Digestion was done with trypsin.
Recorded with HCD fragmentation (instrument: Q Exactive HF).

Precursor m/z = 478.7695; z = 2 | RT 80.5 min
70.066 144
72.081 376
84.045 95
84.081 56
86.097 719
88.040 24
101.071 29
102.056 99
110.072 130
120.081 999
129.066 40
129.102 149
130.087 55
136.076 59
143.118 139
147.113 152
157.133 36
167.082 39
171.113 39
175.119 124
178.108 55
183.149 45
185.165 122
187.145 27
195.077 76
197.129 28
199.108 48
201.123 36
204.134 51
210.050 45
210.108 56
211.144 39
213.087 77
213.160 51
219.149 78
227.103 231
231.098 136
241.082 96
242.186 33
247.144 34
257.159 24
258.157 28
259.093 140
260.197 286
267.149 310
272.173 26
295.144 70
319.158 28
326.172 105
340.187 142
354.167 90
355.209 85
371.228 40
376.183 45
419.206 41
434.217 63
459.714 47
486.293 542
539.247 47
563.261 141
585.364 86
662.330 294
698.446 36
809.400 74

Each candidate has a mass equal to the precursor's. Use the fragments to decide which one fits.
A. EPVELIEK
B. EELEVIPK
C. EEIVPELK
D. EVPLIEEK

Answer: C
Matched ions (b and y): 3 for A, 4 for B, 6 for C and 2 for D.

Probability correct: 0.98
Fragment matches: 147.113 is y1; 260.197 is y2; 486.293 is y4; 585.364 is y5; 698.446 is y6; 259.093 is b2; 129.102 is y1-H2O; 130.087 is y1-NH3; 242.186 is y2-H2O; 371.228 is y3-H2O; 241.082 is b2-H2O; 354.167 is b3-H2O; 102.056 is a1; 231.098 is a2; 326.172 is internal-VPE; 340.187 is internal-PEL; 70.066 is Imm-P; 72.081 is Imm-V; 84.045 is Imm-E-H2O; 84.081 is Imm-K-NH3; 86.097 is Imm-L/I